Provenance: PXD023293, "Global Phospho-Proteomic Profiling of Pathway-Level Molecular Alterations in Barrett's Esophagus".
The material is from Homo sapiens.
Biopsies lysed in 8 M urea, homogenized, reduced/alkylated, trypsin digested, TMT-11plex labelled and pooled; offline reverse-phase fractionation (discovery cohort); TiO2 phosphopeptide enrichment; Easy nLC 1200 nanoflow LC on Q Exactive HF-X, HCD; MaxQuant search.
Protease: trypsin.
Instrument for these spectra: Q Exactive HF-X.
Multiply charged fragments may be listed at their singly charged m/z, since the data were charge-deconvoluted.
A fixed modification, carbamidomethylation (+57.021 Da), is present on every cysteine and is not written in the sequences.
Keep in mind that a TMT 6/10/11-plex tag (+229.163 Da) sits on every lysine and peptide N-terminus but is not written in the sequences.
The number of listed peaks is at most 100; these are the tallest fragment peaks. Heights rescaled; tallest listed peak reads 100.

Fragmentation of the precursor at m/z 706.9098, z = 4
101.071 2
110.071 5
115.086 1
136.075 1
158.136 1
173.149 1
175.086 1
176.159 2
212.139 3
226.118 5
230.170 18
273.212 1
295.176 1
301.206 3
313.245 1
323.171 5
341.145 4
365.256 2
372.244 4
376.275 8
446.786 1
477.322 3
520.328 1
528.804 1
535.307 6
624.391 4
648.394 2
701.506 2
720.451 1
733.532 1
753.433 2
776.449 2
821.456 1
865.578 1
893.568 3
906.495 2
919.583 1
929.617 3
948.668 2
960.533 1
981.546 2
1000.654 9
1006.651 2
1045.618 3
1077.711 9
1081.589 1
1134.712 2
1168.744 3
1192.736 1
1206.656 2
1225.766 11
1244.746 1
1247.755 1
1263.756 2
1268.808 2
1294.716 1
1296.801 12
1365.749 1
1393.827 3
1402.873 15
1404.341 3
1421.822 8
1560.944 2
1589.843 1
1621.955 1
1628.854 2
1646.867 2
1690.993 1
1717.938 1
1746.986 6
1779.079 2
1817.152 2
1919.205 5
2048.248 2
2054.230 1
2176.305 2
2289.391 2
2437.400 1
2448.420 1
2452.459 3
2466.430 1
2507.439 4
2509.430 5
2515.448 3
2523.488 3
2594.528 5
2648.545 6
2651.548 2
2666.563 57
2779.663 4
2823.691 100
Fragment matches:
376.275: y1+ +K
477.322: y2+ +T
624.391: y3+ +F
753.433: y4+ +E
981.546: y6+ +DL
1206.656: y8+ +PQ
929.617: b5+
1000.654: b6+ +A
1168.744: b8+ +PA
1225.766: b9+ +G
1296.801: b10+ +A
1268.808: a10+
101.071: immonium Q
230.170: whole tag
Candidates:
1. VKATAAPAGAPPQPQDLEFTK (prob. 90%)
Modifications: only the fixed ones | Chemical formula: C120[13C]12H213N28[15N]3O36 | Theoretical neutral mass: 2823.6103 Da | Precursor mass error: -0.1 ppm | Matched intensity: 18% | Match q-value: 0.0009 | Measured neutral mass: 2823.610 Da | Residues whose order the peaks leave open: V1-A5, P7-A8, P11-Q13, P14-Q15, D16-L17